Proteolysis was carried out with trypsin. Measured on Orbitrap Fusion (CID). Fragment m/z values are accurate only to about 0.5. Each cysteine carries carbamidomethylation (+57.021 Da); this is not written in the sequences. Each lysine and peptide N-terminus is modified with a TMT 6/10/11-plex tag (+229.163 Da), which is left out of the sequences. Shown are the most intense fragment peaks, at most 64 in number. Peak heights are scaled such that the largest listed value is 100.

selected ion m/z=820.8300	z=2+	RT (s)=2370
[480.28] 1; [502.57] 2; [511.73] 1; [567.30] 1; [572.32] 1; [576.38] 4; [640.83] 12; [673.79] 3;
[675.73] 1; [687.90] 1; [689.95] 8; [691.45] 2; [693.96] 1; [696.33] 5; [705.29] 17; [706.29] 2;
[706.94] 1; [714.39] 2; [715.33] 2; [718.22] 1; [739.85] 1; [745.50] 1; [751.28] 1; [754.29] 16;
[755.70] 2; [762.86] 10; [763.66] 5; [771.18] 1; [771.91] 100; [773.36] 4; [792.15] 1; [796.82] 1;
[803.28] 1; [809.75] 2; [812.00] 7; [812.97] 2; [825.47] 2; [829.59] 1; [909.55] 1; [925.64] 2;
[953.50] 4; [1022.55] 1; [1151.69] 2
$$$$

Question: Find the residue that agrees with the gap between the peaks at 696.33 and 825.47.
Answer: A gap of 129.14 fits glutamate (E), residue mass 129.04.

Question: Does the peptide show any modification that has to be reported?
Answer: Yes. On the peptide: phosphorylation on S7.

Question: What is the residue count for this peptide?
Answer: Peptide length = 11 residues.

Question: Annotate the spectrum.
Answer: 696.33 (b4), 825.47 (b5 +E), 953.50 (b6 +Q), 689.95 (b9^2 +S[Phospho]EE), 754.29 (b10^2 +E), 718.22 (y6-H3PO4), 1022.55 (b7-H3PO4), 576.38 (b8-H3PO4^2), 705.29 (b10-H3PO4^2), 640.83 (b9-H3PO4^2 or y10-H2O^2), 771.91 (p-H3PO4^2), 812.00 (p-H2O^2)

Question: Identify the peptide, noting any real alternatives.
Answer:
* IHSEEQS[Phospho]EEED	99%

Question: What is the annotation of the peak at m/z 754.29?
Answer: Assignment for m/z 754.29: b10^2, i.e. the first 10 residues (IHSEEQSEEE), charge 2+.

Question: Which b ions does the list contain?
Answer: b4, b5, b6, b9 and b10.